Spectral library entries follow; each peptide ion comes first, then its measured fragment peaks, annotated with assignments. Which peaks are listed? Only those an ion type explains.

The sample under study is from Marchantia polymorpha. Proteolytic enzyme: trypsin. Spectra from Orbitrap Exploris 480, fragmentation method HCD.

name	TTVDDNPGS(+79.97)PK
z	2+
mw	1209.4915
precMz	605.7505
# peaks
129.102/24 <y1-H2O+>
130.086/98 <y1-NH3+>
147.112/17 <y1+>
173.128/33 <int. TV-CO>
175.107/100 <a2+>
183.112/5 <int. TV-H2O>
184.108/5 <int. NP-CO>
185.092/73 <b2-H2O+>
187.108/9 <int. VD-CO>
201.123/13 <int. TV>
203.102/81 <b2+>
212.103/5 <int. NP>
215.103/6 <int. VD>
226.155/10 <y2-H2O+>
244.165/32 <y2+>
284.159/26 <b3-H2O+>
313.186/17 <y3-H3PO4+>
322.079/7 <int. PGS(+79.97)>
345.103/5 <int. DDN>
370.208/11 <y4-H3PO4+>
411.164/8 <y3+>
444.171/6 <int. VDDN>
467.260/60 <y5-H3PO4+>
565.236/50 <y5+>
581.305/18 <y6-H3PO4+>
679.279/16 <y6+>
696.330/36 <y7-H3PO4+>
794.306/31 <y7+>
811.357/91 <y8-H3PO4+>
892.310/5 <y8-NH3+>
909.332/77 <y8+>
910.427/79 <y9-H3PO4+>
1008.402/47 <y9+>
END
Probability: 99%

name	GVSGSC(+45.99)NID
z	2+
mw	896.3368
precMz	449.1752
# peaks
129.102/100 <a2+>
134.045/45 <y1+>
145.060/4 <int. SG>
157.097/26 <b2+>
200.139/5 <int. NI-CO>
209.041/3 <int. SC(+45.99)-CO>
214.082/5 <int. SGS-H2O>
228.134/3 <int. NI>
232.092/9 <int. SGS>
237.036/3 <int. SC(+45.99)>
244.129/4 <b3+>
247.128/6 <y2+>
264.047/10 <int. C(+45.99)N>
283.139/3 <b4-H2O+>
351.078/5 <int. SC(+45.99)N>
360.187/3 <a5+>
370.171/3 <b5-H2O+>
388.181/3 <b5+>
408.100/4 <int. GSC(+45.99)N>
519.168/5 <b6-H2O+>
537.178/2 <b6+>
623.224/2 <a7+>
633.211/4 <b7-H2O+>
634.197/3 <b7-NH3+>
651.221/3 <b7+>
END
Probability: 99%

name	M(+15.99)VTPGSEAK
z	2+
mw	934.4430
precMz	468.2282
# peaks
129.102/70 <y1-H2O+>
130.086/31 <y1-NH3+>
147.113/43 <y1+>
183.112/21 <b2-CH4SO+>
218.150/31 <y2+>
219.116/94 <a2+>
247.110/39 <b2+>
256.129/8 <int. TPG>
284.160/21 <b3-CH4SO+>
294.652/20 <y6++>
329.182/9 <y3-H2O+>
348.159/16 <b3+>
371.156/13 <int. PGSE>
436.230/14 <precursor-CH4SO++>
442.193/10 <int. PGSEA>
491.244/16 <y5+>
570.287/11 <y6-H2O+>
588.298/100 <y6+>
671.336/9 <y7-H2O+>
689.347/50 <y7+>
END
Probability: 99%